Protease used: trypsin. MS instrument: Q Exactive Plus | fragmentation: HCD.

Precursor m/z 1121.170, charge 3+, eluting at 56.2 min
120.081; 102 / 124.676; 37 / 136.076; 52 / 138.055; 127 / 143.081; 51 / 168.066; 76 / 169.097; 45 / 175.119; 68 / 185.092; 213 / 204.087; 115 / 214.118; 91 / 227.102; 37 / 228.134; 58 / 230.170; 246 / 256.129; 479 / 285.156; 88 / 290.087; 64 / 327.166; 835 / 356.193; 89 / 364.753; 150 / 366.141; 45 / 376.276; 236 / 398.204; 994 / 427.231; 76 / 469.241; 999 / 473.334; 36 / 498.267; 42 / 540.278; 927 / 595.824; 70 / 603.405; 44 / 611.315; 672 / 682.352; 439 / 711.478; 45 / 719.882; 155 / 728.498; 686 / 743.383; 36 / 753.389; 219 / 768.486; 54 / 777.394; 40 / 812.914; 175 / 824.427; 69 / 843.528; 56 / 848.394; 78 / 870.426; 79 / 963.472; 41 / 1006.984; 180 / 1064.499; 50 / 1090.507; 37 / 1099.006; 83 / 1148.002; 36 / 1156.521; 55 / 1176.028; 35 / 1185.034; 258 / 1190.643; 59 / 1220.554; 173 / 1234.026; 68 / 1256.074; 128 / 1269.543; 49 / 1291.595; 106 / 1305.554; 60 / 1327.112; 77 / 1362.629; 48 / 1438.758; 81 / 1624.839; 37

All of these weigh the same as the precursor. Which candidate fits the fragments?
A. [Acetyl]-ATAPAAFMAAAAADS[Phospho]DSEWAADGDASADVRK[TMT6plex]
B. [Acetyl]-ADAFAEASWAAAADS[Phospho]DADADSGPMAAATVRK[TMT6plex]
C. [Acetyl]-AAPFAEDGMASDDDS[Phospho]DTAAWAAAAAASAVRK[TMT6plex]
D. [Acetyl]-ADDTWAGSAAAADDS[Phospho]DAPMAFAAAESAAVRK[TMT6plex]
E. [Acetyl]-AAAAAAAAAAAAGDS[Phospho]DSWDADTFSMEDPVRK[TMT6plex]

The peptide is [Acetyl]-AAAAAAAAAAAAGDS[Phospho]DSWDADTFSMEDPVRK[TMT6plex] (E). For the b and y ions, the match counts are 1 for A, 1 for B, 2 for C, 1 for D and 27 for E.

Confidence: 0.99
Fragment matches: [(120.081, "imm F"), (143.081, "int AA"), (185.092, "b2"), (214.118, "int AAA"), (228.134, "a3"), (230.170, "intact tag"), (256.129, "b3"), (285.156, "int AAAA"), (327.166, "b4"), (364.753, "y4^2"), (376.276, "y1"), (398.204, "b5"), (469.241, "b6"), (540.278, "b7"), (595.824, "y8^2"), (611.315, "b8"), (682.352, "b9"), (711.478, "y4-17"), (719.882, "y10^2"), (728.498, "y4"), (753.389, "b10"), (777.394, "y11^2"), (812.914, "y12^2"), (824.427, "b11"), (843.528, "y5"), (870.426, "y13^2"), (963.472, "y14^2"), (1006.984, "y15^2"), (1064.499, "y16^2"), (1099.006, "y17-98^2"), (1148.002, "y17^2"), (1156.521, "y18-98^2"), (1185.034, "y19-98^2"), (1190.643, "y8"), (1220.554, "y20-98^2"), (1234.026, "y19^2"), (1256.074, "y21-98^2"), (1269.543, "y20^2"), (1291.595, "y22-98^2"), (1327.112, "y23-98^2"), (1362.629, "y24-98^2"), (1438.758, "y10")]